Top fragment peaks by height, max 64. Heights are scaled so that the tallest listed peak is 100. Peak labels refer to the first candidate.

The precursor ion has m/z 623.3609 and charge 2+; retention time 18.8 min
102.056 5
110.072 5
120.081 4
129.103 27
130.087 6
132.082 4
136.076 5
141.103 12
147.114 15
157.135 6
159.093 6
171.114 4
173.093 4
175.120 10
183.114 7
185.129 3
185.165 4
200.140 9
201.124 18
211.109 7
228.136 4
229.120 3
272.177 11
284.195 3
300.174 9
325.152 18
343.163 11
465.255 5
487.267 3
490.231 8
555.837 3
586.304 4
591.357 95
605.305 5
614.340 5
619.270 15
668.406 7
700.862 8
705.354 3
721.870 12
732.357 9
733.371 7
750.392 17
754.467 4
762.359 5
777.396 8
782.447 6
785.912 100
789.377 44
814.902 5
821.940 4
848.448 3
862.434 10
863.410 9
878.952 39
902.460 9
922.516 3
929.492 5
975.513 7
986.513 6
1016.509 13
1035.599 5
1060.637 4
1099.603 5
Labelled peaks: p-CH4SO++ = 591.36; y1-H2O = 129.10; y1 = 147.11; b6 = 668.41; a2 = 157.14; b7 = 782.45; b9 = 986.51; y1-NH3 = 130.09; b10-CH4SO = 1035.60; p-H2O++ = 614.34; b10 = 1099.60; b8 = 929.49; b8++ = 465.26; b2 = 185.13; b9-CH4SO = 922.52
Ranking: {"AIRDIVNM[Oxidation]GLK": 0.90}
PTMs: oxidation on M8
Calculated monoisotopic mass: 1244.6911 Da
Mass error: +13.0 ppm
Matched intensity: 28%
Bonds covered: 6 of 10
From protein: 2-isopropylmalate synthase 2 (DEACI_2848, A0A8S0VXX2)
Taxon: Acididesulfobacillus acetoxydans
Measured neutral mass: 1244.707 Da
Residues whose order the peaks leave open: A1-I2, R3-V6
Further peaks fit a co-eluting peptide: EVNLGLEEREG (2+, m/z 622.81): b2 = 229.12; b3 = 343.16; y4 = 490.23; y5 = 619.27; y6 = 732.36; y7 = 789.38; y8 = 902.46; y9 = 1016.51

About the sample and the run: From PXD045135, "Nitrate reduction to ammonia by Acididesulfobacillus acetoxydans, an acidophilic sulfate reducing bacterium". Sample source (organism): Acididesulfobacillus acetoxydans. Experimental condition: strain: DSM 29876; material: cells; medium: anoxic basal medium with glycerol and yeast extract; time: mid-exponential phase; treatment: nitrate as electron acceptor (20 mM nitrate). The enzyme used for digestion was trypsin. The fragmentation method was HCD, and the measurements were made on Orbitrap Exploris 480.